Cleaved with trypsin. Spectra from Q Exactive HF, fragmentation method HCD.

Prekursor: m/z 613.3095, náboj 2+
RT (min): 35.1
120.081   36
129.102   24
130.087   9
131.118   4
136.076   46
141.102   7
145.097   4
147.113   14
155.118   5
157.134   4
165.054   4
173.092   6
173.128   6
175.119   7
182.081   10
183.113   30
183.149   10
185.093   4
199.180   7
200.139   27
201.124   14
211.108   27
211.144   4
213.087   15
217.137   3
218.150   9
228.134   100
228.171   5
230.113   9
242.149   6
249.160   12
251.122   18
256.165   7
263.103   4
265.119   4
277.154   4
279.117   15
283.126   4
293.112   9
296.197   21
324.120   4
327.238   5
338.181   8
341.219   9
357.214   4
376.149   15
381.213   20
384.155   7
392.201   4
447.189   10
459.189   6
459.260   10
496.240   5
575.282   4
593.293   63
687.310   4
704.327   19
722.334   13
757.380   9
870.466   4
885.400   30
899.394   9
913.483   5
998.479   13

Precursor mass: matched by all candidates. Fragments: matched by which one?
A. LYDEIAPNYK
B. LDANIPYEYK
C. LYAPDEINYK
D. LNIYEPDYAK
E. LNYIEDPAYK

Candidate D. Count of matched b and y ions: 2 for A, 1 for B, 2 for C, 10 for D and 6 for E.

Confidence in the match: confident
Interpreted peaks: {"147.113": "y1", "218.150": "y2", "381.213": "y3", "496.240": "y4", "593.293": "y5", "722.334": "y6", "885.400": "y7", "998.479": "y8", "228.134": "b2", "341.219": "b3", "129.102": "y1-H2O", "130.087": "y1-NH3", "201.124": "y2-NH3", "575.282": "y5-H2O", "704.327": "y6-H2O", "211.108": "b2-NH3", "200.139": "a2", "185.093": "int(PD-CO)", "213.087": "int(PD)", "249.160": "int(IY-CO)", "265.119": "int(YE-CO)", "277.154": "int(IY)", "293.112": "int(YE)", "376.149": "int(PDY)", "447.189": "int(PDYA)", "136.076": "imm. Y"}